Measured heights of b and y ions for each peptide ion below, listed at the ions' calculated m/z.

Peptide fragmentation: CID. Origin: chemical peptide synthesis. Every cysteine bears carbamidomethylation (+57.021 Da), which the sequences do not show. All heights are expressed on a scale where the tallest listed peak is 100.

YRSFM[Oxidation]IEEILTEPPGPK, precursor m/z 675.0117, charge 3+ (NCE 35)
#1 1528.735 <1> <b(12)>
#2 1298.645 <1> <b(10)>
#3 1209.636 <1> <y(11)>
#4 1185.561 <10> <b(9)>
#5 1080.594 <1> <y(10)>
#6 1072.477 <12> <b(8)>
#7 951.551 <3> <y(9)>
#8 943.434 <4> <b(7)>
#9 938.961 <2> <b(16)²⁺>
#10 930.482 <2> <y(16)²⁺>
#11 890.435 <11> <b(15)²⁺>
#12 861.924 <3> <b(14)²⁺>
#13 852.432 <2> <y(15)²⁺>
#14 838.467 <23> <y(8)>
#15 814.392 <6> <b(6)>
#16 813.398 <4> <b(13)²⁺>
#17 764.871 <91> <b(12)²⁺>
#18 735.381 <3> <y(13)²⁺>
#19 725.383 <62> <y(7)>
#20 701.308 <7> <b(5)>
#21 700.350 <44> <b(11)²⁺>
#22 649.826 <100> <b(10)²⁺>
#23 624.335 <40> <y(6)>
#24 605.322 <4> <y(11)²⁺>
#25 593.284 <36> <b(9)²⁺>
#26 554.272 <2> <b(4)>
#27 540.800 <2> <y(10)²⁺>
#28 536.742 <16> <b(8)²⁺>
#29 495.293 <70> <y(5)>
#30 476.279 <3> <y(9)²⁺>
#31 472.221 <6> <b(7)²⁺>
#32 419.737 <2> <y(8)²⁺>
#33 407.204 <1> <b(3)>
#34 398.240 <2> <y(4)>
#35 363.195 <3> <y(7)²⁺>
#36 351.157 <1> <b(5)²⁺>
#37 320.172 <1> <b(2)>
#38 301.187 <1> <y(3)>
#39 277.640 <1> <b(4)²⁺>
#40 248.150 <1> <y(5)²⁺>
#41 244.166 <2> <y(2)>
#42 204.106 <1> <b(3)²⁺>

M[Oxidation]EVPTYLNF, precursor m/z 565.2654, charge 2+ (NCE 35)
#1 964.444 <32> <b(8)>
#2 853.445 <2> <y(7)>
#3 850.401 <54> <b(7)>
#4 754.377 <46> <y(6)>
#5 737.317 <65> <b(6)>
#6 657.324 <1> <y(5)>
#7 574.254 <9> <b(5)>
#8 556.277 <100> <y(4)>
#9 473.206 <9> <b(4)>
#10 393.213 <20> <y(3)>
#11 376.154 <51> <b(3)>
#12 280.129 <25> <y(2)>
#13 277.085 <14> <b(2)>
#14 166.086 <11> <y(1)>

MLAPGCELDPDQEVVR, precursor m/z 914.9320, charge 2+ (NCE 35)
#1 1654.745 <2> <b(15)>
#2 1584.732 <1> <y(14)>
#3 1555.677 <1> <b(14)>
#4 1513.695 <5> <y(13)>
#5 1456.608 <1> <b(13)>
#6 1416.642 <1> <y(12)>
#7 1359.621 <1> <y(11)>
#8 1327.566 <1> <b(12)>
#9 1199.590 <3> <y(10)>
#10 1199.507 <3> <b(11)>
#11 1084.480 <1> <b(10)>
#12 1070.548 <4> <y(9)>
#13 987.427 <6> <b(9)>
#14 957.464 <7> <y(8)>
#15 872.400 <4> <b(8)>
#16 849.412 <1> <y(15)²⁺>
#17 842.437 <19> <y(7)>
#18 792.870 <28> <y(14)²⁺>
#19 759.316 <2> <b(7)>
#20 757.351 <100> <y(13)²⁺>
#21 745.384 <1> <y(6)>
#22 708.825 <1> <y(12)²⁺>
#23 680.314 <1> <y(11)²⁺>
#24 630.357 <3> <y(5)>
#25 630.274 <3> <b(6)>
#26 600.299 <1> <y(10)²⁺>
#27 502.298 <1> <y(4)>
#28 470.243 <1> <b(5)>
#29 413.222 <1> <b(4)>
#30 373.256 <1> <y(3)>
#31 316.169 <1> <b(3)>
#32 274.187 <1> <y(2)>

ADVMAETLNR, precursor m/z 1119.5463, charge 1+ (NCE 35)
#1 1048.509 <1> <y(9)>
#2 945.435 <1> <b(9)>
#3 933.482 <100> <y(8)>
#4 834.414 <1> <y(7)>
#5 831.392 <1> <b(8)>
#6 718.308 <1> <b(7)>
#7 703.373 <1> <y(6)>
#8 632.336 <1> <y(5)>
#9 617.260 <1> <b(6)>
#10 503.294 <8> <y(4)>
#11 488.217 <1> <b(5)>
#12 417.180 <1> <b(4)>
#13 402.246 <1> <y(3)>

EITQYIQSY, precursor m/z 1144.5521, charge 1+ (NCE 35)
#1 1015.509 <1> <y(8)>
#2 963.478 <100> <b(8)>
#3 902.425 <24> <y(7)>
#4 876.446 <63> <b(7)>
#5 801.378 <13> <y(6)>
#6 748.388 <98> <b(6)>
#7 673.319 <15> <y(5)>
#8 635.304 <62> <b(5)>
#9 510.256 <4> <y(4)>
#10 472.240 <5> <b(4)>
#11 397.172 <3> <y(3)>
#12 344.182 <1> <b(3)>

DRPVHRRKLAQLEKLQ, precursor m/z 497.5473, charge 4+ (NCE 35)
#1 1070.657 <1> <y(9)>
#2 942.562 <1> <y(8)>
#3 936.574 <1> <y(15)²⁺>
#4 917.518 <1> <b(7)>
#5 864.511 <3> <b(14)²⁺>
#6 858.523 <1> <y(14)²⁺>
#7 829.478 <1> <y(7)>
#8 809.997 <1> <y(13)²⁺>
#9 800.463 <8> <b(13)²⁺>
#10 761.417 <1> <b(6)>
#11 760.463 <1> <y(12)²⁺>
#12 758.441 <1> <y(6)>
#13 735.942 <3> <b(12)²⁺>
#14 691.933 <1> <y(11)²⁺>
#15 679.400 <3> <b(11)²⁺>
#16 630.382 <9> <y(5)>
#17 624.718 <17> <y(15)³⁺>
#18 614.371 <100> <b(15)³⁺>
#19 613.883 <100> <y(10)²⁺>
#20 605.315 <25> <b(5)>
#21 579.852 <5> <b(9)²⁺>
#22 576.676 <74> <b(14)³⁺>
#23 572.685 <33> <y(14)³⁺>
#24 540.334 <15> <y(13)³⁺>
#25 535.832 <7> <y(9)²⁺>
#26 533.978 <61> <b(13)³⁺>
#27 523.310 <3> <b(8)²⁺>
#28 517.298 <5> <y(4)>
#29 507.311 <2> <y(12)³⁺>
#30 490.964 <13> <b(12)³⁺>
#31 471.785 <15> <y(8)²⁺>
#32 461.625 <25> <y(11)³⁺>
#33 459.262 <12> <b(7)²⁺>
#34 453.269 <17> <b(11)³⁺>
#35 415.243 <5> <y(7)²⁺>
#36 410.583 <6> <b(10)³⁺>
#37 388.255 <3> <y(3)>
#38 386.904 <3> <b(9)³⁺>
#39 381.212 <6> <b(6)²⁺>
#40 379.724 <1> <y(6)²⁺>
#41 369.188 <3> <b(3)>
#42 357.557 <2> <y(9)³⁺>
#43 349.209 <3> <b(8)³⁺>
#44 315.695 <2> <y(5)²⁺>
#45 306.511 <1> <b(7)³⁺>
#46 303.161 <1> <b(5)²⁺>
#47 272.135 <4> <b(2)>
#48 260.160 <8> <y(2)>
#49 259.153 <1> <y(4)²⁺>
#50 254.477 <1> <b(6)³⁺>
#51 202.443 <1> <b(5)³⁺>
#52 185.098 <1> <b(3)²⁺>
#53 147.076 <10> <y(1)>

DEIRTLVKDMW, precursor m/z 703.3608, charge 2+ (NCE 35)
#1 1201.625 <5> <b(10)>
#2 1161.645 <1> <y(9)>
#3 1070.584 <35> <b(9)>
#4 1048.561 <2> <y(8)>
#5 955.557 <50> <b(8)>
#6 892.460 <4> <y(7)>
#7 827.462 <100> <b(7)>
#8 791.412 <2> <y(6)>
#9 728.394 <26> <b(6)>
#10 678.328 <10> <y(5)>
#11 645.847 <40> <y(10)²⁺>
#12 615.310 <6> <b(5)>
#13 601.316 <70> <b(10)²⁺>
#14 581.326 <78> <y(9)²⁺>
#15 579.260 <34> <y(4)>
#16 535.796 <74> <b(9)²⁺>
#17 524.784 <1> <y(8)²⁺>
#18 514.262 <9> <b(4)>
#19 478.282 <6> <b(8)²⁺>
#20 451.165 <2> <y(3)>
#21 414.235 <6> <b(7)²⁺>
#22 396.210 <1> <y(6)²⁺>
#23 364.701 <1> <b(6)²⁺>
#24 358.161 <2> <b(3)>
#25 336.138 <14> <y(2)>
#26 308.158 <1> <b(5)²⁺>
#27 245.077 <3> <b(2)>
#28 205.097 <5> <y(1)>

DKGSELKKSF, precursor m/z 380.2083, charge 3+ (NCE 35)
#1 895.488 <1> <y(8)>
#2 886.499 <1> <b(8)>
#3 838.467 <1> <y(7)>
#4 758.404 <1> <b(7)>
#5 751.435 <1> <y(6)>
#6 630.309 <1> <b(6)>
#7 622.392 <2> <y(5)>
#8 517.225 <19> <b(5)>
#9 512.295 <9> <y(9)²⁺>
#10 509.308 <7> <y(4)>
#11 487.269 <19> <b(9)²⁺>
#12 448.248 <45> <y(8)²⁺>
#13 443.753 <9> <b(8)²⁺>
#14 388.183 <1> <b(4)>
#15 381.213 <1> <y(3)>
#16 376.221 <1> <y(6)²⁺>
#17 315.658 <1> <b(6)²⁺>
#18 311.700 <100> <y(5)²⁺>
#19 259.116 <1> <b(5)²⁺>
#20 255.158 <1> <y(4)²⁺>
#21 253.118 <2> <y(2)>
#22 244.129 <3> <b(2)>
#23 194.595 <1> <b(4)²⁺>
#24 191.110 <1> <y(3)²⁺>
#25 166.086 <5> <y(1)>
#26 151.079 <1> <b(3)²⁺>

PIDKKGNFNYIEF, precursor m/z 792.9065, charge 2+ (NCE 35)
#1 1487.753 <1> <y(12)>
#2 1374.669 <6> <y(11)>
#3 1290.684 <11> <b(11)>
#4 1259.642 <8> <y(10)>
#5 1177.600 <12> <b(10)>
#6 1131.547 <5> <y(9)>
#7 1014.537 <8> <b(9)>
#8 1003.452 <2> <y(8)>
#9 946.430 <1> <y(7)>
#10 900.494 <8> <b(8)>
#11 832.388 <1> <y(6)>
#12 753.425 <11> <b(7)>
#13 744.380 <8> <y(12)²⁺>
#14 710.367 <100> <b(12)²⁺>
#15 687.838 <21> <y(11)²⁺>
#16 685.319 <1> <y(5)>
#17 645.846 <66> <b(11)²⁺>
#18 639.382 <4> <b(6)>
#19 630.325 <6> <y(10)²⁺>
#20 589.304 <11> <b(10)²⁺>
#21 582.361 <6> <b(5)>
#22 571.276 <2> <y(4)>
#23 507.772 <2> <b(9)²⁺>
#24 454.266 <3> <b(4)>
#25 408.213 <2> <y(3)>
#26 377.216 <1> <b(7)²⁺>
#27 326.171 <8> <b(3)>
#28 295.129 <1> <y(2)>